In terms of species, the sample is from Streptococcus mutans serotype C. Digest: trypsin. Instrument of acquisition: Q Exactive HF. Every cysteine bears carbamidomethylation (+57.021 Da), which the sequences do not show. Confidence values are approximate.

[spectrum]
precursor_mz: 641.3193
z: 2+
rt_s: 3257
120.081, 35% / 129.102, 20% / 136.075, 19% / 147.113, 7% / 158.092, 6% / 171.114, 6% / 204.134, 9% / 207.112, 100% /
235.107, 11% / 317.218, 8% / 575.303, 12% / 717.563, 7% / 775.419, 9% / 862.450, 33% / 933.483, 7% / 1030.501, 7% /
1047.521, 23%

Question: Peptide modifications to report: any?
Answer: No, none.

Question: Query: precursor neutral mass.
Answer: Using (m/z − 1.00728) × 2, the mass is 1280.624 Da.

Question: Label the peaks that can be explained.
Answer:
147.113: y1 +K
204.134: y2 +G
317.218: y3 +L
575.303: y5 +EE
775.419: y7 +TV
862.450: y8 +S
933.483: y9 +A
1047.521: y10 +N
235.107: b2 +SF
129.102: y1-H2O
1030.501: y10-NH3
207.112: a2
171.114: internal LG
120.081: imm F

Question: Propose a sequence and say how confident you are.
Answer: SFNASTVEELGK
Confidence in the match: 0.99